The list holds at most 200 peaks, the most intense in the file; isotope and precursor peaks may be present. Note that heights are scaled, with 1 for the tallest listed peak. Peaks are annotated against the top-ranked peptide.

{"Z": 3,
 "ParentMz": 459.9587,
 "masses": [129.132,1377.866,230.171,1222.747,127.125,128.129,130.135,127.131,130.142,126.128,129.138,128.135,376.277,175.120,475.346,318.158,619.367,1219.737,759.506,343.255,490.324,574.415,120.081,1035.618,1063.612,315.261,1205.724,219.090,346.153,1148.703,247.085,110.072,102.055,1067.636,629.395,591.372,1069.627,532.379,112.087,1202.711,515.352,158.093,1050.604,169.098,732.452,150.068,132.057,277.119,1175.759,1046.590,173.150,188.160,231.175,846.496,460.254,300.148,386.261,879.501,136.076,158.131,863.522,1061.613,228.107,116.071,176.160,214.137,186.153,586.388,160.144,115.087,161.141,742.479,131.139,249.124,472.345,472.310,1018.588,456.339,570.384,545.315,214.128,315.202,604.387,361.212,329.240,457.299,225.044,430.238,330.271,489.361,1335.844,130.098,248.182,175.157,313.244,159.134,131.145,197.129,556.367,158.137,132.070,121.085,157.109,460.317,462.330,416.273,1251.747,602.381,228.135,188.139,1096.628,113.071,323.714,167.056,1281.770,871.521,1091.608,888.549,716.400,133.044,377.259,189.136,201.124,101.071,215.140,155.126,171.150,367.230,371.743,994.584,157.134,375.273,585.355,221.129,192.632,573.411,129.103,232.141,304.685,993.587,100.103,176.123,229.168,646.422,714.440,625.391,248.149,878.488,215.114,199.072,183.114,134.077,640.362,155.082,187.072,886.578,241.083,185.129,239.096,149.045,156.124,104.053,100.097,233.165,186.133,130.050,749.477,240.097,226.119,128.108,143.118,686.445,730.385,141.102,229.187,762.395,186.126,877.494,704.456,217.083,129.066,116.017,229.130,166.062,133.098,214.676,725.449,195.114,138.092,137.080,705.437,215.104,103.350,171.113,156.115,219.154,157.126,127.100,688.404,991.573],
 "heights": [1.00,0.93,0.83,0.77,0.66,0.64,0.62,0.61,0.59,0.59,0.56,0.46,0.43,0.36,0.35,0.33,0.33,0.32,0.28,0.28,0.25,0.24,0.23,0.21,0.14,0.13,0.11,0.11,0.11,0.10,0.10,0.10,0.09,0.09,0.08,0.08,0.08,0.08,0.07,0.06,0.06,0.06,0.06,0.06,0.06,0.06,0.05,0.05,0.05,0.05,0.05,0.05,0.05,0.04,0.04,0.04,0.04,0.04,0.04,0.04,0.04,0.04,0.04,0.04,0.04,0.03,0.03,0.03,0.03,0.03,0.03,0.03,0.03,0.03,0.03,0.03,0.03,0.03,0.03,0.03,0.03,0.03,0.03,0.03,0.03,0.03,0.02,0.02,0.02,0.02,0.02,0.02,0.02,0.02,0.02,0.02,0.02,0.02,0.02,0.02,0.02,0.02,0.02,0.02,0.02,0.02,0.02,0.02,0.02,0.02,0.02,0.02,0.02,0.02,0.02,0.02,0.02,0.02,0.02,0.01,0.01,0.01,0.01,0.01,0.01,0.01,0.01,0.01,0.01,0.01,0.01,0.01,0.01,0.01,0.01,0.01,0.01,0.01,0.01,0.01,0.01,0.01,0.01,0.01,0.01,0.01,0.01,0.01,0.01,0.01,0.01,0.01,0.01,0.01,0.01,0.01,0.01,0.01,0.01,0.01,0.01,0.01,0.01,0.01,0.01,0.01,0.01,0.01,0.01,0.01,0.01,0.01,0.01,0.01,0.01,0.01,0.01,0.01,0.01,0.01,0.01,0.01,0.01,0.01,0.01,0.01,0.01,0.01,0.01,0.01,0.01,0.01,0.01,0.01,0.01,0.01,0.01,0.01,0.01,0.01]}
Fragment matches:
* 175.120 = y1
* 532.379 = y2
* 646.422 = y3
* 323.714 = y3++
* 759.506 = y4
* 888.549 = y5
* 1035.618 = y6
* 343.255 = b1
* 490.324 = b2
* 619.367 = b3
* 732.452 = b4
* 846.496 = b5
* 602.381 = b6++
* 157.109 = y1-H2O
* 158.093 = y1-NH3
* 515.352 = y2-NH3
* 629.395 = y3-NH3
* 315.202 = y3-NH3++
* 742.479 = y4-NH3
* 371.743 = y4-NH3++
* 871.521 = y5-NH3
* 1018.588 = y6-NH3
* 472.310 = b2-H2O
* 714.440 = b4-H2O
* 315.261 = a1
* 462.330 = a2
* 591.372 = a3
* 704.456 = a4
* 1377.866 = parent
* 102.055 = imm E
* 112.087 = imm R-NH3
* 120.081 = imm F
* 230.171 = whole tag
* 126.128 = reporter ion
* 127.125 = reporter ion
* 127.131 = reporter ion
* 128.129 = reporter ion
* 128.135 = reporter ion
* 129.132 = reporter ion
* 129.138 = reporter ion
* 130.135 = reporter ion
* 130.142 = reporter ion
* 131.139 = reporter ion
* 131.145 = reporter ion
* 121.085 = imm F 13C
* 176.123 = y1 13C
* 231.175 = whole tag 13C
Proposed sequence: (tmt)-IFELNK(tmt)R 99%
Chemical formula: C58[13C]8H110N14[15N]2O15; Calculated monoisotopic mass: 1376.8546 Da; Precursor error: -0.2 ppm; Explained intensity: 64%; Backbone bonds with an ion: 6 of 6; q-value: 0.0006; Protein match: LIM domain-binding protein 1 (LDB1, Q86U70); Residues: 71-77; Organism: Homo sapiens; Order taken from the database: none

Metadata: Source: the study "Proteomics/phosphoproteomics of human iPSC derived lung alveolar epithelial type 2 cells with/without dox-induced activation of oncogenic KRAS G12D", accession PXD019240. The sample was prepared from Homo sapiens. Sample conditions: strain: iPSC line with NKX2-1 GFP and SFTPC tdTomato reporters; material: iPSC-derived alveolar epithelial type 2 cells; genotype: doxycycline-inducible KRAS G12D in AAVS1; extract: whole proteome; tmt mix: doxycycline vs vehicle. Enzyme used for proteolysis: trypsin. The instrument in this experiment was Q Exactive HF-X. Multiply charged fragments may be listed at their singly charged m/z, since the data were charge-deconvoluted.